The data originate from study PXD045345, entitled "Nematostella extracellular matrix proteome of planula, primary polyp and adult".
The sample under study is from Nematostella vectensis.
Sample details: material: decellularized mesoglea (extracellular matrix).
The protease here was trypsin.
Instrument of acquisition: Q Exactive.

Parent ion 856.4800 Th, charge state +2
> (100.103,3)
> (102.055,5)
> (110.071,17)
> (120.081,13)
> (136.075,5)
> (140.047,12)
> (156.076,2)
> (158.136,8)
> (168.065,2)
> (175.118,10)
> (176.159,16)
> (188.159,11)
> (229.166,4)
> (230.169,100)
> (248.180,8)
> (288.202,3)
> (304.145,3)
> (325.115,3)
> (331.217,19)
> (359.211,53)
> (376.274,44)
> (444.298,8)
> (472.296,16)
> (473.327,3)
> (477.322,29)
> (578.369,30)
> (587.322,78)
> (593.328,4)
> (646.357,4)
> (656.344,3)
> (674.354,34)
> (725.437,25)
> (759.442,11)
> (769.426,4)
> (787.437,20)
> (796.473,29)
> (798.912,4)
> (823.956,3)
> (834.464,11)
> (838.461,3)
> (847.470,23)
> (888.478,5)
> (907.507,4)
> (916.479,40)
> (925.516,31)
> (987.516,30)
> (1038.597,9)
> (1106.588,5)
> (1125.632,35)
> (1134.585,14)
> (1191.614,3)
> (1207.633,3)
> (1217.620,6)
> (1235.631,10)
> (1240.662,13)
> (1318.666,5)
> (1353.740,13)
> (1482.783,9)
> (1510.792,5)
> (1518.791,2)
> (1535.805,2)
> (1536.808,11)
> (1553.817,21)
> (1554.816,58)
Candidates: {"[+229.1629]-ELDSIEAFTTK[+229.1629]": "99%"}
Molecular formula: C71[13C]8H128N14[15N]2O25 | Mass error: +0.5 ppm | Explained intensity: 75% | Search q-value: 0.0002 | Species: Nematostella vectensis | Order taken from the database: none
Ions assigned: 102.055 [imm E] | 120.081 [imm F] | 230.169 [tag ion] | 331.217 [a1] | 359.211 [b1] | 376.274 [y1] | 444.298 [a2] | 472.296 [b2] | 477.322 [y2] | 578.369 [y3] | 587.322 [b3] | 646.357 [a4] | 656.344 [b4-H2O] | 674.354 [b4] | 725.437 [y4] | 759.442 [a5] | 769.426 [b5-H2O] | 787.437 [b5] | 796.473 [y5] | 847.470 [p-H2O 2+] | 907.507 [y6-H2O] | 916.479 [b6] | 925.516 [y6] | 987.516 [b7] | 1038.597 [y7] | 1106.588 [a8] | 1125.632 [y8] | 1134.585 [b8] | 1207.633 [a9] | 1217.620 [b9-H2O] | 1235.631 [b9] | 1240.662 [y9] | 1318.666 [b10-H2O] | 1353.740 [y10]